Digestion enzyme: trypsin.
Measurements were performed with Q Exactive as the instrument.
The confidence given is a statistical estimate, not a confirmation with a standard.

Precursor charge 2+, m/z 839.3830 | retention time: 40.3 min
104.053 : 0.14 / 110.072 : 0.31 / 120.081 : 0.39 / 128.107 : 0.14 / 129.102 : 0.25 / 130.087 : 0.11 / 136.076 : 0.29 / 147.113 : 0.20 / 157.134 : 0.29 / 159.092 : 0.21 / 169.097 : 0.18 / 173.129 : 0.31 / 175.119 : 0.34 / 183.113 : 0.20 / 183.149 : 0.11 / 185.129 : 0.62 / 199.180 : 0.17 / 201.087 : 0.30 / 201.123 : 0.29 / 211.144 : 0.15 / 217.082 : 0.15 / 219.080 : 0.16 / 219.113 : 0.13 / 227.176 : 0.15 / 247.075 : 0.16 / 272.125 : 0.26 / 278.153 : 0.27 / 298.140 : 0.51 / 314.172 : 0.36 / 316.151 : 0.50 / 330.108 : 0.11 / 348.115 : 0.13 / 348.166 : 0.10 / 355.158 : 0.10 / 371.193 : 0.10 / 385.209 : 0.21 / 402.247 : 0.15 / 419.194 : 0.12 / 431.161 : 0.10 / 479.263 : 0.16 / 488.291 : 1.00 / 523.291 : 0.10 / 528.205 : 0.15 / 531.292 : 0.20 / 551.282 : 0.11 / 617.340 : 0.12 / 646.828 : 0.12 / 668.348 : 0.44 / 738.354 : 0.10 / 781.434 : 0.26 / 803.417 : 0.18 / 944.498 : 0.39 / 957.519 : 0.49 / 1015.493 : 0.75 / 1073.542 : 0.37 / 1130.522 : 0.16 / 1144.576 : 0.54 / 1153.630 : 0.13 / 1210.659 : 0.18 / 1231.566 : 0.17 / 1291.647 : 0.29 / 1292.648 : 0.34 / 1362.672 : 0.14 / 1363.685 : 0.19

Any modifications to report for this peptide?
No.

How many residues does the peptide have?
Its length is 14 residues.

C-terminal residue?
K = lysine.

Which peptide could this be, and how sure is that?
VTDMTDPDWEPIMK (prob. 99%)

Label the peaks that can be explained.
{"y4": 488.291, "y8": 1015.493, "b3-H2O": 298.140, "b3": 316.151, "a2": 173.129, "b2": 201.123, "y2": 278.153, "y1-H2O": 129.102, "immonium W": 159.092, "y1": 147.113, "b2-H2O": 183.113, "y6": 803.417, "y10": 1231.566, "y9": 1130.522, "immonium M": 104.053, "y5": 617.340, "y1-NH3": 130.087}